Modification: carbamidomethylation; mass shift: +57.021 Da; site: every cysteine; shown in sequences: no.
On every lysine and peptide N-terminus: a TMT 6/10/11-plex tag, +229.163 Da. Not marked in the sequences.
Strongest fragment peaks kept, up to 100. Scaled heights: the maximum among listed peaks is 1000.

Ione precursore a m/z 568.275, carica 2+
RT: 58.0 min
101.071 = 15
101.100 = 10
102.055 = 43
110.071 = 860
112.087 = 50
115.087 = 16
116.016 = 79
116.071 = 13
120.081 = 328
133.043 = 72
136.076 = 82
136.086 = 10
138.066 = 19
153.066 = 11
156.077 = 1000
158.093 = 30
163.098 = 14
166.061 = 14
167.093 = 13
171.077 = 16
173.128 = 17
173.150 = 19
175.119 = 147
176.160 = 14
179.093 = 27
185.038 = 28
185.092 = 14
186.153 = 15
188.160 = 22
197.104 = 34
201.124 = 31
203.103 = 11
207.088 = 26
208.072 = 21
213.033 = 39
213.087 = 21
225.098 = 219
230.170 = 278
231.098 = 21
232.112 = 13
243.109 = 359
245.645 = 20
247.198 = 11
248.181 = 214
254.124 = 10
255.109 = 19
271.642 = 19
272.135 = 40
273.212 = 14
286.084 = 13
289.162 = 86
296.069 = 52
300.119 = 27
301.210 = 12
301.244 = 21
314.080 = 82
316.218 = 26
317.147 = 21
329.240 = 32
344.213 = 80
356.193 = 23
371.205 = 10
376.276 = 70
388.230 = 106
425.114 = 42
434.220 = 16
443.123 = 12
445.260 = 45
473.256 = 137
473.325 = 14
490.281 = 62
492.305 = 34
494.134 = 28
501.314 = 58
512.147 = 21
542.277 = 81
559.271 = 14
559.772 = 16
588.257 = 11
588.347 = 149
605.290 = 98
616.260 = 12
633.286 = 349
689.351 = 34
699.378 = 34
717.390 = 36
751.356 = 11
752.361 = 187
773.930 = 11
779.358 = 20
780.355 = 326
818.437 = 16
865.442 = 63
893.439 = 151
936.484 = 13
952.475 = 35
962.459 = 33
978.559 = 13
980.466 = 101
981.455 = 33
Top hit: NECFLSH - 0.98
Elemental formula: C46[13C]4H75N12[15N]O15S | Bond coverage: 6 of 6 | From protein: Albumin (ALB, P02769) | Protein's organism: Bos taurus | Specificity: one end was not made by the enzyme | Order taken from the database: none
Explained peaks:
102.055 → imm. E
110.071 → imm. H
120.081 → imm. F
133.043 → imm. C(cam)
138.066 → y1-H2O
156.077 → y1
173.128 → LS-CO internal
201.124 → LS internal
225.098 → y2-H2O
230.170 → cleaved tag
243.109 → y2
316.218 → a1
344.213 → b1
356.193 → y3
445.260 → a2
473.256 → b2
559.271 → prec-H2O++
559.772 → prec-H2O++ M+1
605.290 → a3
616.260 → b3-NH3
633.286 → b3
752.361 → a4
780.355 → b4
865.442 → a5
893.439 → b5
952.475 → a6
962.459 → b6-H2O
980.466 → b6

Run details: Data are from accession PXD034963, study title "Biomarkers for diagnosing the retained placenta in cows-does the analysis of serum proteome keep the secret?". Biological source: Bos taurus. Conditions of this sample: material: serum; time: 12-24 h after calving; mixed groups: retained placenta and physiologic puerperium samples plus pooled internal standard. The digesting enzyme was trypsin. The instrument in this experiment was Q Exactive.